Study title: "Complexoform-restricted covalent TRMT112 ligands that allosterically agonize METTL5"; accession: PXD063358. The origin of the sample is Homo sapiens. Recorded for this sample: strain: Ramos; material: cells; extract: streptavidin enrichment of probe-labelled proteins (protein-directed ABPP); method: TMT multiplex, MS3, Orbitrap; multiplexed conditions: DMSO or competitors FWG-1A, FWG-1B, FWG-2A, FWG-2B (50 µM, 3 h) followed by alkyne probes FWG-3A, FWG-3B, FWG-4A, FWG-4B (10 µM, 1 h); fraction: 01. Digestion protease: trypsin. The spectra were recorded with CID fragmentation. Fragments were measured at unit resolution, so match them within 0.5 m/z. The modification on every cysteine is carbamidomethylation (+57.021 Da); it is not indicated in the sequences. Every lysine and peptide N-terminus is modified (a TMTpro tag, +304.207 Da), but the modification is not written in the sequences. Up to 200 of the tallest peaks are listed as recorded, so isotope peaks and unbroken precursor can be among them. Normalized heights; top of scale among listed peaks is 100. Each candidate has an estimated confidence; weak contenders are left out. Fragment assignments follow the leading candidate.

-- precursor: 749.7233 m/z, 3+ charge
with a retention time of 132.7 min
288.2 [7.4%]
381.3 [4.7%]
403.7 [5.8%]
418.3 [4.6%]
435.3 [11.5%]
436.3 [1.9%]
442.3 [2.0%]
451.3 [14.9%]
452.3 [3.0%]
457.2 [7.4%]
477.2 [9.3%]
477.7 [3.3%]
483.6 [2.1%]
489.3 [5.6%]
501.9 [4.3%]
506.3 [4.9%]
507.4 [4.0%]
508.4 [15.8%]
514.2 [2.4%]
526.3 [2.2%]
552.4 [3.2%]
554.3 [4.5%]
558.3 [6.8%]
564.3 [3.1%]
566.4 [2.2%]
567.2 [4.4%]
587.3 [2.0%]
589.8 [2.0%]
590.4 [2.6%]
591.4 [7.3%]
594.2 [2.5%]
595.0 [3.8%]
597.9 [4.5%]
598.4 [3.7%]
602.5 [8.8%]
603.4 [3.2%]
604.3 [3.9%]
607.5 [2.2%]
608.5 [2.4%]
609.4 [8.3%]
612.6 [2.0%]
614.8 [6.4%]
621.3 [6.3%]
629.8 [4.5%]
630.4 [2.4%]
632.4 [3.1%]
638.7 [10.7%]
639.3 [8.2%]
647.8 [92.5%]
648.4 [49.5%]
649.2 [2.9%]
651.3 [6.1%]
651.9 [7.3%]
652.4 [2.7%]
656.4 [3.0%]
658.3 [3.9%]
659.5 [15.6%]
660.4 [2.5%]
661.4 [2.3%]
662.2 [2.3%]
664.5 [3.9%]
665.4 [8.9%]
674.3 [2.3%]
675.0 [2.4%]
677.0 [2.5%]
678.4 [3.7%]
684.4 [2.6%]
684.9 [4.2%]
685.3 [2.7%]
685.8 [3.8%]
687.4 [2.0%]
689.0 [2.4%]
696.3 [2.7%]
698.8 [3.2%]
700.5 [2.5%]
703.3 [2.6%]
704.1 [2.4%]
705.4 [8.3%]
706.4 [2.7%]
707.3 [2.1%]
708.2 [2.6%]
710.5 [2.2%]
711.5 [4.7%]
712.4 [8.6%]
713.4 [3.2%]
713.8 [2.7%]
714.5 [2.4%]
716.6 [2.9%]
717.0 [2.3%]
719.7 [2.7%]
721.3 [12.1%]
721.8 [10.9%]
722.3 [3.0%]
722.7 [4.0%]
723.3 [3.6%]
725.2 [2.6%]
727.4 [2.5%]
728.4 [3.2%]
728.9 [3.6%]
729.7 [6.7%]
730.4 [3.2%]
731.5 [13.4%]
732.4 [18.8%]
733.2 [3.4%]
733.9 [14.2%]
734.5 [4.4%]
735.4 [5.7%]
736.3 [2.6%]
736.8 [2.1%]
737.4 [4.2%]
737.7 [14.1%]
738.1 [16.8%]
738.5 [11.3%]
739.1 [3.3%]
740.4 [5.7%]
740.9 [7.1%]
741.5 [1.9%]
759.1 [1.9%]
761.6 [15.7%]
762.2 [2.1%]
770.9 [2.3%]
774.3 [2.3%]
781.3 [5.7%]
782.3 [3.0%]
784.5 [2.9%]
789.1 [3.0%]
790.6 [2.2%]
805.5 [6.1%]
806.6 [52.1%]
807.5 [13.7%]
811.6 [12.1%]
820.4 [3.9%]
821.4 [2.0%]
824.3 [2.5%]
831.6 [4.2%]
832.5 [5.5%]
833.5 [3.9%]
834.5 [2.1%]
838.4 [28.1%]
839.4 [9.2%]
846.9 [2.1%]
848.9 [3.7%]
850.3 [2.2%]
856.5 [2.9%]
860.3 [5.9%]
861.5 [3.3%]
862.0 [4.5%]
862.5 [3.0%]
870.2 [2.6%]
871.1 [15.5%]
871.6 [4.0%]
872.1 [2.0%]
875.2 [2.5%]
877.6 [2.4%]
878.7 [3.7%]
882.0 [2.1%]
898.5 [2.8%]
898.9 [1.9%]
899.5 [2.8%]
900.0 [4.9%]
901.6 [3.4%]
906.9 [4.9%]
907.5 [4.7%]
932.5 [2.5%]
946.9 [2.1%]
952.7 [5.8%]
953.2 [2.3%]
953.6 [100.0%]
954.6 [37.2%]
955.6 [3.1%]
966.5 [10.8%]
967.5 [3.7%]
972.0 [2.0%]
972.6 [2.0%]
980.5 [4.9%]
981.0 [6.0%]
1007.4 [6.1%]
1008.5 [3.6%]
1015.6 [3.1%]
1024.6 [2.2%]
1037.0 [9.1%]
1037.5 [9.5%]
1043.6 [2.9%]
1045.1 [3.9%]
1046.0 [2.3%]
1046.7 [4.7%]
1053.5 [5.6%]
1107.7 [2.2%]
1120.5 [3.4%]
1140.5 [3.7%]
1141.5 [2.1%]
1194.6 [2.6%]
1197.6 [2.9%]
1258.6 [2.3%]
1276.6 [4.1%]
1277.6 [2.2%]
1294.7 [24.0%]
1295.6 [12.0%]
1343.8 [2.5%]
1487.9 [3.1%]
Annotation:
  288.2 y2
  435.3 y3
  506.3 y4
  621.3 y5
  838.4 y7
  966.5 y8
  1053.5 y9
  1140.5 y10
  1197.6 y11
  1294.7 y12
  647.8 y12^2
  721.3 y13^2
  602.5 b3
  659.5 b4
  806.6 b5
  953.6 b6
  1107.7 b8
  1194.6 b9
  705.4 b11^2
  733.9 b12^2
  1037.0 b17^2
  712.4 y13-H2O^2
  871.1 y16-H2O^2
  436.3 y3 isotope
  660.4 b4 isotope
  807.5 b5 isotope
  839.4 y7 isotope
  954.6 b6 isotope
  967.5 y8 isotope
  1141.5 y10 isotope
  1295.6 y12 isotope
Putative peptide: LAIGFFPGSSQGCDAFLR (prob. 99%)
Mods: only the fixed ones
Monoisotopic mass: 2246.1479 Da
Mass error: +0.1 ppm
Cleavages seen: 15 of 17
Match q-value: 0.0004
Source protein: Lysine-specific demethylase 4B (KDM4B, O94953)
Location: 223-240
Species: Homo sapiens
Order not fixed by the main ion series: L1-I3